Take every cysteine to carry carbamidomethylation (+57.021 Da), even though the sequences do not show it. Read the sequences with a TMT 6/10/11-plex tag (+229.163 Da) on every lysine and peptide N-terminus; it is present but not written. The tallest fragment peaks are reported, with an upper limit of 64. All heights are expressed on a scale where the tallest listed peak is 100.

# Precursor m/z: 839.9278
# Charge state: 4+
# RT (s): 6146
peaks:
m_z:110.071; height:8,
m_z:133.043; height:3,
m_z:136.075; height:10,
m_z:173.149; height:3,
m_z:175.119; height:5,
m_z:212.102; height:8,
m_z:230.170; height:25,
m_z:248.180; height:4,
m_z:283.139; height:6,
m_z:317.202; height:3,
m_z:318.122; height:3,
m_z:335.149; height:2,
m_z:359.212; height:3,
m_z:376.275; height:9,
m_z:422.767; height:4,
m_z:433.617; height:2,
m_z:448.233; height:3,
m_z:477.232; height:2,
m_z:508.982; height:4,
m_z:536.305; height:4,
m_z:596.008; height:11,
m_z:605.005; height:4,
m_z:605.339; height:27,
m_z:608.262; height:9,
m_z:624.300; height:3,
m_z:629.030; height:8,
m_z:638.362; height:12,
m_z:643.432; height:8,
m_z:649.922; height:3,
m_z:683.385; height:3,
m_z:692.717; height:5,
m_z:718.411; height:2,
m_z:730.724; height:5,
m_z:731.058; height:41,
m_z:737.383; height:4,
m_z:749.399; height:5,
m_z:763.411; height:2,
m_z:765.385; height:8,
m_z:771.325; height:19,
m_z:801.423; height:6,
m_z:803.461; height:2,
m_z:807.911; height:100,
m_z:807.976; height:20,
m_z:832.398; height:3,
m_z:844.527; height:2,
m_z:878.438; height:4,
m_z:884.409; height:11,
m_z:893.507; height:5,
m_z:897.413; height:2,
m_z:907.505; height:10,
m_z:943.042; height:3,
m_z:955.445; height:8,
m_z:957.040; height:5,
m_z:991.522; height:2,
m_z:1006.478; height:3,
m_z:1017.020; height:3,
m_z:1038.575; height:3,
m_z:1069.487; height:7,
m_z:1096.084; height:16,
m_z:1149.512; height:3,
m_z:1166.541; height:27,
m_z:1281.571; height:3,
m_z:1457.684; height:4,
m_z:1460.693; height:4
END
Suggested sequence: EAGKPKPECEVYDPNALYCICR - 99%
Modified residues: only the fixed ones; Cleavages seen: 16 of 21; Protein's organism: Mus musculus; Stretches of unproven order: A2-K4, P5-K6, P7-E8, C9-E10
Assignments: 175.119 [y1], 335.149 [y2], 448.233 [y3], 608.262 [y4], 771.325 [y5], 884.409 [y6], 955.445 [y7], 1069.487 [y8], 1166.541 [y9], 1281.571 [y10], 359.212 [b1], 844.527 [b4], 422.767 [b4++], 649.922 [b6++], 433.617 [b6+++], 508.982 [b8+++], 907.505 [b10++], 605.339 [b10+++], 957.040 [b11++], 638.362 [b11+++], 1038.575 [b12++], 692.717 [b12+++], 1096.084 [b13++], 731.058 [b13+++], 763.411 [b14+++], 801.423 [b15+++], 318.122 [y2-NH3], 1149.512 [y9-NH3], 212.102 [int(PN)], 283.139 [int(PNA)], 133.043 [imm(C(cam))], 136.075 [imm(Y)], 230.170 [tag ion]

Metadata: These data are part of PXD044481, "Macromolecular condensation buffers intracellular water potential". Origin (species): Mus musculus. Sample details: material: primary lung fibroblasts; tmt channels: control, hypoosmotic, hyperosmotic, low temperature, high temperature (duplicates) mixed in one run. Protease: trypsin. MS instrument: Q Exactive | fragmentation: HCD.